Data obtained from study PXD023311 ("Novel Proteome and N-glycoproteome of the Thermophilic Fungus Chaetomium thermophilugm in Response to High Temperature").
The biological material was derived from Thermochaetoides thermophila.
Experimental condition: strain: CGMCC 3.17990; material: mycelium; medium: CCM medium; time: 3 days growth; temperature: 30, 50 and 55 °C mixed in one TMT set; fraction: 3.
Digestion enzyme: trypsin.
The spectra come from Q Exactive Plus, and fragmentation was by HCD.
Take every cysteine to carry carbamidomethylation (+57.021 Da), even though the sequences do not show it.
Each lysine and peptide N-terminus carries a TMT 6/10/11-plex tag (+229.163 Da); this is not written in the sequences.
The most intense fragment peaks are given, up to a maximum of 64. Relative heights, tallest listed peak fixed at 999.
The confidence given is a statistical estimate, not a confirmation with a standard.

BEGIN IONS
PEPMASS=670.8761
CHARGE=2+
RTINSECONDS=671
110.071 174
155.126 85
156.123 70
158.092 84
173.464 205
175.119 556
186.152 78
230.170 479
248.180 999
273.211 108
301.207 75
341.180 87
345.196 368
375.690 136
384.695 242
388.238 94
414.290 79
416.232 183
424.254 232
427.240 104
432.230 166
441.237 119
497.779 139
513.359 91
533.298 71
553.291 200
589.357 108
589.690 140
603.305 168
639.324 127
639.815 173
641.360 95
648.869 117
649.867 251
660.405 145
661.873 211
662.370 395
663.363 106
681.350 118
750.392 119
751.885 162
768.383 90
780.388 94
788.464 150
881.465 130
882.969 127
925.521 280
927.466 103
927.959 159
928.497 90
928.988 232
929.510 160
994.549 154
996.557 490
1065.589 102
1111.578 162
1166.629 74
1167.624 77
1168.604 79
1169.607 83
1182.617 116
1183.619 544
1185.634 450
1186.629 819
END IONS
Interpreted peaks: y1 +R = 175.119; y6 = 660.405; y7 +Q = 788.464; y8 +H = 925.521; y9 +A = 996.557; b1 +D = 345.196; b2 +A = 416.232; b3 +H = 553.291; b4 +Q = 681.350; b5 +S = 768.383; b5^2+ = 384.695; b6 +L = 881.465; b6^2+ = 441.237; b7 +L = 994.549; b7^2+ = 497.779; b8 +A = 1065.589; b8^2+ = 533.298; b9 +T = 1166.629; y1-NH3 = 158.092; b5-H2O^2+ = 375.690; b6-H2O^2+ = 432.230; a2 = 388.238; precursor-H2O^2+ = 661.873; precursor-NH3^2+ = 662.370; imm(H) = 110.071; intact tag = 230.170; b9 M+1 = 1167.624
Shortlist:
#1 DAHQSLLATR (prob. 0.99)
Calculated mass: 1339.7411 Da
Error: -2.6 ppm
Bonds covered: 9 of 9
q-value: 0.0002
Protein's organism: Chaetomium thermophilum
Precursor neutral mass: 1339.738 Da
Order taken from the database: none